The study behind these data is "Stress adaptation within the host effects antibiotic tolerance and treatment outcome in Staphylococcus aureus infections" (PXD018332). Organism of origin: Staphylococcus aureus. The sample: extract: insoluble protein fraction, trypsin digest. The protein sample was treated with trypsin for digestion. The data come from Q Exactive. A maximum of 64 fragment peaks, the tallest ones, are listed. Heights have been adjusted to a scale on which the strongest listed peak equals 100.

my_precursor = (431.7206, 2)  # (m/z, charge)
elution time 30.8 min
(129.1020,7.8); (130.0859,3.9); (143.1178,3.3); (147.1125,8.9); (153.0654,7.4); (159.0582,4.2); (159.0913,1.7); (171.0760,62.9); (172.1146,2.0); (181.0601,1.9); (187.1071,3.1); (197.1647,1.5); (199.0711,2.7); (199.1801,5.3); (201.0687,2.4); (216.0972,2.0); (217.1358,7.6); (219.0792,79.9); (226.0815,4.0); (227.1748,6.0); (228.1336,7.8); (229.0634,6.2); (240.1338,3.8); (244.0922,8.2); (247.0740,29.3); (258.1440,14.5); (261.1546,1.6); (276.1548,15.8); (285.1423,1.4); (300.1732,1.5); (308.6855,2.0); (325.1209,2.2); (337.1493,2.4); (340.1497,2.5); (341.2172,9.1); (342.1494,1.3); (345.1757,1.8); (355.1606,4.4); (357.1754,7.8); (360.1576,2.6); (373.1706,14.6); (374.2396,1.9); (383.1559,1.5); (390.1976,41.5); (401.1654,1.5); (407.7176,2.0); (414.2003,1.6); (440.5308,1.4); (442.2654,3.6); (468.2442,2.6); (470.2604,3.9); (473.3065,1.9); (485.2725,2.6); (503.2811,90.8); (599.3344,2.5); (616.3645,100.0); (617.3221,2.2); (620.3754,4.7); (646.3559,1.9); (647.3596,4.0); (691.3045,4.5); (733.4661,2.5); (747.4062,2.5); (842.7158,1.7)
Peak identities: {"147.11": "y1 +K", "276.15": "y2 +E", "390.20": "y3 +N", "503.28": "y4 +L", "616.36": "y5 +I", "308.69": "y5++", "747.41": "y6 +M", "247.07": "b2 +DM", "360.16": "b3 +I", "129.10": "y1-H2O", "130.09": "y1-NH3", "258.14": "y2-H2O", "373.17": "y3-NH3", "485.27": "y4-H2O", "599.33": "y5-NH3", "300.17": "y5-NH3++", "229.06": "b2-H2O", "342.15": "b3-H2O", "219.08": "a2", "199.18": "int. IL-CO", "216.10": "int. NE-CO", "226.08": "int. NE-H2O", "227.17": "int. IL", "228.13": "int. LN", "244.09": "int. NE", "341.22": "int. ILN", "357.18": "int. LNE", "470.26": "int. ILNE"}
Potential peptides:
#1 DMILNEK: confident, 99%
Formula: C36H63N9O13S | Bonds covered: 6 of 6 | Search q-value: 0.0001 | Protein match: Ribonuclease J 2 (rnj2, Q99UJ7) | Residues: 430-436 | Species: Staphylococcus aureus | Stretches of unproven order: none